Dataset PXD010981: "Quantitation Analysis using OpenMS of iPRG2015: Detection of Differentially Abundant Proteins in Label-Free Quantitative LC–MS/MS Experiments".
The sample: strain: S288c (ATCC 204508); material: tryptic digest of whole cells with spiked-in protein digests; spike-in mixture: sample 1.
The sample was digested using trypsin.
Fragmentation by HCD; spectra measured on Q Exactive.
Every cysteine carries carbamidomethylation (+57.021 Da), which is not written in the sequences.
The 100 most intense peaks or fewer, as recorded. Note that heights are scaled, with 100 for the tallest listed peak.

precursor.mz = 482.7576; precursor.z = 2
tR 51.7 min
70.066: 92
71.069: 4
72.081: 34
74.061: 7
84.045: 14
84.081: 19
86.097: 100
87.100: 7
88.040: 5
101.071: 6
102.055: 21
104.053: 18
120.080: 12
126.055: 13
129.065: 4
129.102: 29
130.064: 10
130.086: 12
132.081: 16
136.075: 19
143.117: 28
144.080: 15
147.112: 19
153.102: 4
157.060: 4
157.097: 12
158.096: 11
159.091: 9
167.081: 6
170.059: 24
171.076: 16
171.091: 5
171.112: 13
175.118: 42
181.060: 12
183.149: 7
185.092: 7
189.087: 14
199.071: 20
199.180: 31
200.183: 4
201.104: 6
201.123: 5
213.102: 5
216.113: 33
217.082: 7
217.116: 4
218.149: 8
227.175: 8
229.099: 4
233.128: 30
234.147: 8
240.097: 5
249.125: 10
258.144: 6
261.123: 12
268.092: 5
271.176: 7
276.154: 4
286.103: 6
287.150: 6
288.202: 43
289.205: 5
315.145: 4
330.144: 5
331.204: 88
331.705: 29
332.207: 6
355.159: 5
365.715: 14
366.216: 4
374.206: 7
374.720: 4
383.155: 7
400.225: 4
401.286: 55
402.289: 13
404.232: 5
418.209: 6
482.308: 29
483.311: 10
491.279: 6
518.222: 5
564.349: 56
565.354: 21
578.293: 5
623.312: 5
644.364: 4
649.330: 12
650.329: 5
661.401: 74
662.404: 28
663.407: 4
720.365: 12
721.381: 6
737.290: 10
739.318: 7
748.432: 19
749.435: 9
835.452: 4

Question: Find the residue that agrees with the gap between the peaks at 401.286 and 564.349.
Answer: Delta = 163.063; match: tyrosine (Y) (residue mass 163.063).

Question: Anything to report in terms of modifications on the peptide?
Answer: No.

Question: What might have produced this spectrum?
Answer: ESSPYLLR, confident

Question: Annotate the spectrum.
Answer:
70.066 immonium P
71.069 immonium P isotope
84.045 immonium E-H2O
86.097 immonium L/I
87.100 immonium L/I isotope
102.055 a1
136.075 immonium Y
157.097 int(SP-CO)
167.081 int(SP-H2O)
175.118 y1
185.092 int(SP)
189.087 a2
199.071 b2-H2O
199.180 int(LL-CO)
200.183 int(LL-CO) isotope
217.082 b2
227.175 int(LL)
233.128 int(PY-CO)
261.123 int(PY)
271.176 y2-NH3
286.103 b3-H2O
288.202 y2
289.205 y2 isotope
331.204 y5++
331.705 y5++ isotope
332.207 y5++ 2nd isotope
365.715 y6-H2O++
366.216 y6-H2O++ isotope
374.206 int(PYL)
374.720 y6++
383.155 b4-H2O
401.286 y3
402.289 y3 isotope
564.349 y4
565.354 y4 isotope
661.401 y5
662.404 y5 isotope
663.407 y5 2nd isotope
748.432 y6
749.435 y6 isotope